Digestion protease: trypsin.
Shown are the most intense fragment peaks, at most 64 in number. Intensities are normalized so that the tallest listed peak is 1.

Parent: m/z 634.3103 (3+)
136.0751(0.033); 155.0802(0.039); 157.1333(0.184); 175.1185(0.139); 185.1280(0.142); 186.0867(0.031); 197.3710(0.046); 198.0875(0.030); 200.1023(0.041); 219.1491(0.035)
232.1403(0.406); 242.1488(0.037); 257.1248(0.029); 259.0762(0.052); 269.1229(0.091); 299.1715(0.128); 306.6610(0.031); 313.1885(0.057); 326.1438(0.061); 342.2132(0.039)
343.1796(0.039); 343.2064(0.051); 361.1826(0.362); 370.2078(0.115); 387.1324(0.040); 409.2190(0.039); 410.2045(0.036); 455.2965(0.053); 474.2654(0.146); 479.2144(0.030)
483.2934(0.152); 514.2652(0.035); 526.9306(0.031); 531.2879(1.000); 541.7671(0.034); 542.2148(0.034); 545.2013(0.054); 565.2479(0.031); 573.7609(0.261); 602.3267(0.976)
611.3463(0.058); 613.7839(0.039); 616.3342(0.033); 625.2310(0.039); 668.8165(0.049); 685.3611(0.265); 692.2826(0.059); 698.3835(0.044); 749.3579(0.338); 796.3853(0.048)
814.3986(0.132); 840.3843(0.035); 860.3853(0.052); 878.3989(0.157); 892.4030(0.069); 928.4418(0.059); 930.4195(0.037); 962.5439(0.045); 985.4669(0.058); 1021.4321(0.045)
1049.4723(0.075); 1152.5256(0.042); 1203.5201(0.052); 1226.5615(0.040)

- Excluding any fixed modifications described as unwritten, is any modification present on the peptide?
  Yes. Modification list: oxidation on M13.

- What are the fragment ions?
  175.1185 y_1
232.1403 y_2
361.1826 y_3
474.2654 y_4
531.2879 y_5
602.3267 y_6
749.3579 y_7
878.3989 y_8
1049.4723 y_10
573.7609 y_11++
185.1280 b_2
313.1885 b_3
370.2078 b_4
483.2934 b_5
611.3463 b_6
698.3835 b_7
514.2652 y_5-NH3
685.3611 y_7-CH4SO
814.3986 y_8-CH4SO
860.3853 y_8-H2O
928.4418 y_9-CH4SO
985.4669 y_10-CH4SO
541.7671 y_11-CH4SO++
565.2479 y_11-NH3++
157.1333 a_2
342.2132 a_4
455.2965 a_5
155.0802 internal GP
186.0867 internal QG
200.1023 internal AQ
242.1488 internal LQ
257.1248 internal AQG
269.1229 internal PGN
299.1715 internal QGL
326.1438 internal GPGN
545.2013 internal PGNEM[+15.9949]

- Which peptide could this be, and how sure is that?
  LAQGLQSGPGNEM[+15.9949]AGIEGR [99%]

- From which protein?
  Uncharacterized protein (SMACR_03939, A0A8S9A350), residues 251 to 269.

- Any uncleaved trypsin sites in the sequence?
  Missed sites: 0.

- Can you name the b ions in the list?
  b2, b3, b4, b5, b6 and b7.

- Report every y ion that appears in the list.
  y1, y2, y3, y4, y5, y6, y7, y8, y10 and y11.